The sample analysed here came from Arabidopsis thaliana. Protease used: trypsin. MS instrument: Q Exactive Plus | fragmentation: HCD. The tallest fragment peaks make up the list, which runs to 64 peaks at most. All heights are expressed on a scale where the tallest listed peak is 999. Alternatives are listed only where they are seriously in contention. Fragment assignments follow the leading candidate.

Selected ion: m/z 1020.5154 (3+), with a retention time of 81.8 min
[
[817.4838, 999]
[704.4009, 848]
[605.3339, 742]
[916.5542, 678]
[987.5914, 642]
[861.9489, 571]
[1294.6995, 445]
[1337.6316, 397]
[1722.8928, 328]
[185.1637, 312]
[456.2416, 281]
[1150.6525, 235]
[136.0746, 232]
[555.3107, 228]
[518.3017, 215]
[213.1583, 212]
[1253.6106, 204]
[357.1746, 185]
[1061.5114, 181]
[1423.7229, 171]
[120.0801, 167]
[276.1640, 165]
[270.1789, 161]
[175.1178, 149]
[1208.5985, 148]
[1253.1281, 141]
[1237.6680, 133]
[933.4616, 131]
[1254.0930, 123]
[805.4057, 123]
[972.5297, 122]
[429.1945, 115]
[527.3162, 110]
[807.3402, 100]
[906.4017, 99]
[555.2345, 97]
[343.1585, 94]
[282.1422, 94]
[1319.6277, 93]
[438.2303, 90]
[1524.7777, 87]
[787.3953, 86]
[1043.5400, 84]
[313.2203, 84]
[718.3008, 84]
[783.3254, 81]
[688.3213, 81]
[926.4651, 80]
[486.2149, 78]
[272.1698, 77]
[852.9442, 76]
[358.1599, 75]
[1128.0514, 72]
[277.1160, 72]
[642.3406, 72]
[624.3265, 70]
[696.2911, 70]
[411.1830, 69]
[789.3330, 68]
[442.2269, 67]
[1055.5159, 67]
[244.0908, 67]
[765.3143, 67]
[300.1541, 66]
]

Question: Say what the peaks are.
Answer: 175.1178: y1 | 276.1640: y2 | 518.3017: y3 | 605.3339: y4 | 704.4009: y5 | 817.4838: y6 | 916.5542: y7 | 987.5914: y8 | 1150.6525: y9 | 1237.6680: y10 | 1294.6995: y11 | 1524.7777: y13 | 1722.8928: y15 | 861.9489: y15^2+ | 926.4651: y16^2+ | 1128.0514: y20^2+ | 213.1583: b2 | 270.1789: b3 | 456.2416: b5 | 555.3107: b6 | 642.3406: b7 | 805.4057: b8 | 933.4616: b10 | 1061.5114: b11 | 1208.5985: b12 | 1337.6316: b13 | 852.9442: y15-18^2+ | 1055.5159: y18-17^2+ | 438.2303: b5-18 | 624.3265: b7-18 | 787.3953: b8-18 | 1319.6277: b13-18 | 185.1637: a2 | 527.3162: a6 | 244.0908: int GAD | 277.1160: int FE | 282.1422: int PTT-18 | 300.1541: int PTT | 343.1585: int GADV | 357.1746: int LGAD | 429.1945: int EPTT | 486.2149: int PTTEG | 120.0801: imm F | 136.0746: imm Y

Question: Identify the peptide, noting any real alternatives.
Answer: VLGADVSYGAQFEPTTEGSYAVIVSK[GG]TR
Conf.: 99%
Other candidates: none found

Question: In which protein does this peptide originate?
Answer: Patellin-1 (PATL1, Q56WK6), residues 503 to 530 (not unique: other genes encoding it, 3).

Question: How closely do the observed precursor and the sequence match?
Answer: Using the theoretical m/z of 1020.5155, one obtains an error of -0.1 ppm.